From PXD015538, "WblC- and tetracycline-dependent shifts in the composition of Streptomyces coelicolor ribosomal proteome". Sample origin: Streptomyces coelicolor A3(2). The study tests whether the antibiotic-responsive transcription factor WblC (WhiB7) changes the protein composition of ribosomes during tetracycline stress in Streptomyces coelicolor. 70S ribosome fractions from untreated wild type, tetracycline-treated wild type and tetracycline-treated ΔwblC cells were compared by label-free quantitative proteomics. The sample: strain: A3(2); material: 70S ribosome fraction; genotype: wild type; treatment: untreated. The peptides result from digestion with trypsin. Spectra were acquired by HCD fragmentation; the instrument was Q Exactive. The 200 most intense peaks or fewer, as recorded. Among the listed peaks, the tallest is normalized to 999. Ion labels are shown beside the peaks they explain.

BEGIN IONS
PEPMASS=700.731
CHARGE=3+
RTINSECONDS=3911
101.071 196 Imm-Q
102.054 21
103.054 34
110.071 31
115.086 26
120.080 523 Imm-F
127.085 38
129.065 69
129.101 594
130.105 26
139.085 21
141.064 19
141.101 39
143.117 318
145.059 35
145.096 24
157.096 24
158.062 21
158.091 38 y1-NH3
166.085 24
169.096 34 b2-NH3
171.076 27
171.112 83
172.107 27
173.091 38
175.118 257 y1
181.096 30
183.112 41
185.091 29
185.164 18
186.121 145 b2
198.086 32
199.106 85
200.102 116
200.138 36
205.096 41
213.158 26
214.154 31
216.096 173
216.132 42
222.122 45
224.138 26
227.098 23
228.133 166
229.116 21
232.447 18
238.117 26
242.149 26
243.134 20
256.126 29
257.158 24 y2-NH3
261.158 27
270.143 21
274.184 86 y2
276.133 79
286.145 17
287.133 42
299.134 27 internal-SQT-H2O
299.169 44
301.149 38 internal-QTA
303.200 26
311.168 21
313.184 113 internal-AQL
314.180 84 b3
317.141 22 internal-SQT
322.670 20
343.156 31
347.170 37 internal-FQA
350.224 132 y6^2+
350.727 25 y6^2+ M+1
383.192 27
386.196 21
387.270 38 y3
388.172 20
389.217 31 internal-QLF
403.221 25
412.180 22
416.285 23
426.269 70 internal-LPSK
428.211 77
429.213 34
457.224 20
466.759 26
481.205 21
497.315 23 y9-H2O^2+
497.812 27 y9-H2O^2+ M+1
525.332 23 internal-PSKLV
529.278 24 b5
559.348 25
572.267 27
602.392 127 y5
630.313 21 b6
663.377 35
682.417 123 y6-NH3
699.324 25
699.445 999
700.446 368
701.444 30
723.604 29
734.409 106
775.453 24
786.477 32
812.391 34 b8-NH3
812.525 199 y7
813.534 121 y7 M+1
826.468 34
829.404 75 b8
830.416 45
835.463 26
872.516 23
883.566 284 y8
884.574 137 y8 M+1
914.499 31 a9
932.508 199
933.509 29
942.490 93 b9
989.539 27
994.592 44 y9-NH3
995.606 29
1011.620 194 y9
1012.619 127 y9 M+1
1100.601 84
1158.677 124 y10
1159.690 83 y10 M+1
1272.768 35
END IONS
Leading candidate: GKQSQTAQLFQALPSKLVR (almost certain)
Chemical formula: C93H158N28O27; Monoisotopic mass: 2099.1851 Da; Bond coverage: 14 of 18; Protein's organism: Streptomyces coelicolor; Order taken from the database: G1-K2, S4-Q5, A7-Q8, S15-K16
Likely interfering peptide: SGAAVGEPTGSSPAPTAFLEVR (3+, m/z 701.02): 145.059: b2, 216.096: b3, 287.133: b4, 663.377: y5, 734.409: y6, 835.463: y7, 932.508: y8, 1100.601: y10